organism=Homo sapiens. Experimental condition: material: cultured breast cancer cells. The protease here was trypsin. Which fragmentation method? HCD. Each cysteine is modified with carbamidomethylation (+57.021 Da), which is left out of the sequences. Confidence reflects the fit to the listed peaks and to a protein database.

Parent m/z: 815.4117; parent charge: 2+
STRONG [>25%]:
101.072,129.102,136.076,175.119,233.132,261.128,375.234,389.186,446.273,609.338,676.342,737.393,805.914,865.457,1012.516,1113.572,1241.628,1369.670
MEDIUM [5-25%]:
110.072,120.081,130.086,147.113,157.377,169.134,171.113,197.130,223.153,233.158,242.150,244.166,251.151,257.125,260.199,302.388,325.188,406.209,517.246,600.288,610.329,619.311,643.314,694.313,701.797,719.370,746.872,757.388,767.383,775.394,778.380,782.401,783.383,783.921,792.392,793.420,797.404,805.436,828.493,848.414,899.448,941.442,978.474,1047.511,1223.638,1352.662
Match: M(ox)IQQTFQQYASLR (90%)
Mods: oxidation on M1 | Formula: C71H112N20O22S | Error: +6.6 ppm | Intensity explained: 68% | Protein match: Protein-tyrosine kinase 2-beta (PTK2B, Q14289) | Position in protein: 230-242 | Precursor neutral mass: 1628.809 Da
Interpreted peaks:
y1: 175.12
y3: 375.23
y4: 446.27
y5: 609.34
y6: 737.39
y7: 865.46
y8: 1012.52
y9: 1113.57
y10: 1241.63
y11: 1369.67
b2: 261.13
b3: 389.19
b4: 517.25
y7-NH3: 848.41
y11-NH3: 1352.66
y11-H2O++: 676.34
b2-CH4SO: 197.13
b3-CH4SO: 325.19
b5-H2O: 600.29
a2: 233.13
IQ internal: 242.15
QQ internal: 257.13
Imm-Q: 101.07
Imm-F: 120.08
Imm-Y: 136.08